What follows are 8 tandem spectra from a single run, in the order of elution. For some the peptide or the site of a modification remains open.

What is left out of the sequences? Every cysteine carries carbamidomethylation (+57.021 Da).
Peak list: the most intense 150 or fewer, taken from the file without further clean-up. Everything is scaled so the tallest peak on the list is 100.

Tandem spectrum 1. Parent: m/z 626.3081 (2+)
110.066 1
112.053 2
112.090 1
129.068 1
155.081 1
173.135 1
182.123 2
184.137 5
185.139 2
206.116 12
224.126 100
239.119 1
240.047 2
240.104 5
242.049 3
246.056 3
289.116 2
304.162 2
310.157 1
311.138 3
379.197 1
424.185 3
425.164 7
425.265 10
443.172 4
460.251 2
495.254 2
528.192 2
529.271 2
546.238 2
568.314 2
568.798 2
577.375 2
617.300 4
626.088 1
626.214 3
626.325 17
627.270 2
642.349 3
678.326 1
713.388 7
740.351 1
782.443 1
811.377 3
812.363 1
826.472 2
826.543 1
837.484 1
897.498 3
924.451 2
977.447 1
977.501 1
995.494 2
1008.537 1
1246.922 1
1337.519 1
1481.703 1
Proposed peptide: QQALAIS[Phospho]PTSR
Assignment confidence: 98%
Mods: phosphorylation on S7; Cleavages seen: 4 of 10
Fragment matches:
460.251 → y4
811.377 → y7
924.451 → y8
995.494 → y9
529.271 → y5-H3PO4
642.349 → y6-H3PO4
713.388 → y7-H3PO4
826.472 → y8-H3PO4
897.498 → y9-H3PO4
977.501 → y9-H2O
310.157 → b3-H2O
311.138 → b3-NH3
495.254 → b5-NH3
617.300 → precursor-H2O++

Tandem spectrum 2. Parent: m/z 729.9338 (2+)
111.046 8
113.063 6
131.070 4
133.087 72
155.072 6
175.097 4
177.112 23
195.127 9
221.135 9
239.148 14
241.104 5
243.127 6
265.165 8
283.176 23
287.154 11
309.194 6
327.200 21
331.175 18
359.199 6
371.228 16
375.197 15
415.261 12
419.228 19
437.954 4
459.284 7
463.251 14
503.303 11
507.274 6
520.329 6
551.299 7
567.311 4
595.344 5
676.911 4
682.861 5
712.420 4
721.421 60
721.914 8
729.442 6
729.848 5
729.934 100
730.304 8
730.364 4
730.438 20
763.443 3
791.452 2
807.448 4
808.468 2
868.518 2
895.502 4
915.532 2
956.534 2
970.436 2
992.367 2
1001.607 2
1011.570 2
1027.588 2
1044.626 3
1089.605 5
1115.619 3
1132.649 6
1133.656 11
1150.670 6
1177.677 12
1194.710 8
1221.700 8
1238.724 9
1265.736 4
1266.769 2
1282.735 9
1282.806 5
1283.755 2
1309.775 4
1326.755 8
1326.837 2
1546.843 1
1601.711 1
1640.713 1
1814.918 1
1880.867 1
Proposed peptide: unassigned

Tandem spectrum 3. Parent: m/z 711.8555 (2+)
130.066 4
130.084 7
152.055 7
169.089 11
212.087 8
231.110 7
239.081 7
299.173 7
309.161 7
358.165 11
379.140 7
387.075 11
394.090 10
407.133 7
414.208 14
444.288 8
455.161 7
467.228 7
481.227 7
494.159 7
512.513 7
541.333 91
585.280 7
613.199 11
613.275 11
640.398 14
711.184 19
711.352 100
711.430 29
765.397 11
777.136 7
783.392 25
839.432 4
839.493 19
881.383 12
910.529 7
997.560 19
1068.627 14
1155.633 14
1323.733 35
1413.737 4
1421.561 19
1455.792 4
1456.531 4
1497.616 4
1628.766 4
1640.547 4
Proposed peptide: no peptide assigned

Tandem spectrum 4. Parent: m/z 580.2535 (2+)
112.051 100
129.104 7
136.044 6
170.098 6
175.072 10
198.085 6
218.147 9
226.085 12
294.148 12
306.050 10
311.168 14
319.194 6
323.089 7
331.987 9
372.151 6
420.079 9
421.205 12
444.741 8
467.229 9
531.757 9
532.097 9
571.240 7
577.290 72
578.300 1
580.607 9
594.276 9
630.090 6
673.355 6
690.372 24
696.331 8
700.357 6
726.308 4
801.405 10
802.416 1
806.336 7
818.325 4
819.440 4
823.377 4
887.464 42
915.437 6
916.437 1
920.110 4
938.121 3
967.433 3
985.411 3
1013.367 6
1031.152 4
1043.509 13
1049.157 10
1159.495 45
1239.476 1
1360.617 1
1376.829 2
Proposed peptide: SSS[Phospho]QLGSNTAK
Assignment confidence: 80%
Fragment matches:
218.147 → y2
319.194 → y3
577.290 → y6
690.372 → y7
175.072 → b2
673.355 → y7-NH3
801.405 → y8-NH3
372.151 → b4-H3PO4
571.240 → precursor-H2O++
1159.495 → precursor
802.416 → y8-NH3 M+1

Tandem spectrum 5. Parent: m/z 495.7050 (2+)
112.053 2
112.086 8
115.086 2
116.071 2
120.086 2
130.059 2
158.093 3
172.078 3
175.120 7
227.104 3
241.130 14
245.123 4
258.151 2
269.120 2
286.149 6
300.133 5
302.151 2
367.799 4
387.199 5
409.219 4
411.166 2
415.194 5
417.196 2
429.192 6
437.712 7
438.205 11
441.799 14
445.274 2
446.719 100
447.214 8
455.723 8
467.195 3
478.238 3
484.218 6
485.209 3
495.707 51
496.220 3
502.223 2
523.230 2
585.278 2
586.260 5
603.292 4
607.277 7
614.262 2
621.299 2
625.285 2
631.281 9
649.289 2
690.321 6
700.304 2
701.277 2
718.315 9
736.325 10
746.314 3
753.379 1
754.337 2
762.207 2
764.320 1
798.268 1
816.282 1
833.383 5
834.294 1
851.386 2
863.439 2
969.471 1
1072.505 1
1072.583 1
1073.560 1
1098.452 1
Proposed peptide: REES[Phospho]FSR
Assignment confidence: 90%
Could also be: REESFS[Phospho]R 5%
These differ only in where the modification sits.
Mods: phosphorylation on S4; Cleavages seen: 5 of 6
Fragment matches (best match):
175.120 → y1
409.219 → y3
834.294 → y6
286.149 → b2
415.194 → b3
816.282 → b6
158.093 → y1-NH3
245.123 → y2-NH3
478.238 → y4-H3PO4
607.277 → y5-H3PO4
736.325 → y6-H3PO4
269.120 → b2-NH3
484.218 → b4-H3PO4
631.281 → b5-H3PO4
718.315 → b6-H3PO4
798.268 → b6-H2O
387.199 → a3
446.719 → precursor-H3PO4++
495.707 → precursor++
112.086 → imm(R-NH3)

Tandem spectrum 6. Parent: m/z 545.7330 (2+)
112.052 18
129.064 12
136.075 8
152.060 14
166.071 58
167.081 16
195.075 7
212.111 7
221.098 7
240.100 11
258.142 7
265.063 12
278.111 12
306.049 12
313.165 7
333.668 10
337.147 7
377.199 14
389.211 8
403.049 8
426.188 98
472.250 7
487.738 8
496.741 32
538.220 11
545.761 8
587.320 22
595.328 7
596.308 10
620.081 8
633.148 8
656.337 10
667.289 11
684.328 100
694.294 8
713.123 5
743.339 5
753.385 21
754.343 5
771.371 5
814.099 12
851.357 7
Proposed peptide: [Gln->pyro-Glu]-QQPS[Phospho]PTNQK
Assignment confidence: 90%
Mods: cyclisation to pyroglutamate on the N-terminus and phosphorylation on S4; Cleavages seen: 4 of 8
Fragment matches:
389.211 → y3
587.320 → y5
851.357 → y7
426.188 → y7++
240.100 → b2
337.147 → b3
258.142 → y2-NH3
472.250 → y4-H2O
656.337 → y6-H3PO4
753.385 → y7-H3PO4
377.199 → y7-H3PO4++
496.741 → precursor-H3PO4++

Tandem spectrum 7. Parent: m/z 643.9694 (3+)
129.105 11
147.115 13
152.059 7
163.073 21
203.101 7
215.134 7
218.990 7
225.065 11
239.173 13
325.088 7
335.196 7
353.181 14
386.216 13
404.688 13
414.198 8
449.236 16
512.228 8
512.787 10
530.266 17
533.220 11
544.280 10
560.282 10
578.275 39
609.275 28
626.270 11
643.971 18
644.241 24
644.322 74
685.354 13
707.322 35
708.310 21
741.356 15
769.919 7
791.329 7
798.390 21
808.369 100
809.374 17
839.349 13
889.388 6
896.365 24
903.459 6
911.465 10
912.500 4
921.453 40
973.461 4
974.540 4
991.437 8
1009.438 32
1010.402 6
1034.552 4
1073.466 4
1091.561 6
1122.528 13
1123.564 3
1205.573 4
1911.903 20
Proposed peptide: TKDS[Phospho]PVMGLLTEENTSK
Assignment confidence: 80%
Could also be: T[Phospho]KDSPVMGLLTEENTSK 15%
These differ only in where the modification sits.
Fragment matches (best match):
147.115 → y1
335.196 → y3
449.236 → y4
578.275 → y5
707.322 → y6
808.369 → y7
404.688 → y7++
921.453 → y8
1034.552 → y9
1091.561 → y10
708.310 → b6
839.349 → b7
896.365 → b8
1009.438 → b9
1122.528 → b10
791.329 → y7-NH3
903.459 → y8-H2O
414.198 → b4-H3PO4
741.356 → b7-H3PO4
798.390 → b8-H3PO4
911.465 → b9-H3PO4
991.437 → b9-H2O
512.787 → b10-H3PO4++
1205.573 → b11-H2O
643.971 → precursor+++
809.374 → y7 M+1

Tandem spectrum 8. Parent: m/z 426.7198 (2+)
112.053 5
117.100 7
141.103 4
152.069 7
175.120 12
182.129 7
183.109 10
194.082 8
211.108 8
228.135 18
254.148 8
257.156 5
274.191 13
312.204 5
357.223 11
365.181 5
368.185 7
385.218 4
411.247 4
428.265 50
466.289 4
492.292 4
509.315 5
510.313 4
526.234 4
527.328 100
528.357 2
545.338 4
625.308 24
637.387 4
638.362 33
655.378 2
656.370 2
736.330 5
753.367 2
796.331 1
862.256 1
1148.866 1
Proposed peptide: VQVAT[Phospho]VR
Assignment confidence: 98%
Mods: phosphorylation on T5; Cleavages seen: 5 of 6
Fragment matches:
175.120 → y1
274.191 → y2
526.234 → y4
625.308 → y5
753.367 → y6
228.135 → b2
257.156 → y2-NH3
357.223 → y3-H3PO4
527.328 → y5-H3PO4
655.378 → y6-H3PO4
736.330 → y6-NH3
368.185 → y6-H2O++
211.108 → b2-NH3

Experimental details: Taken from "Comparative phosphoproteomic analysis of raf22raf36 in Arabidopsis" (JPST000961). The origin of the sample is Arabidopsis thaliana. The protease here was trypsin. The spectra were recorded on TripleTOF 5600.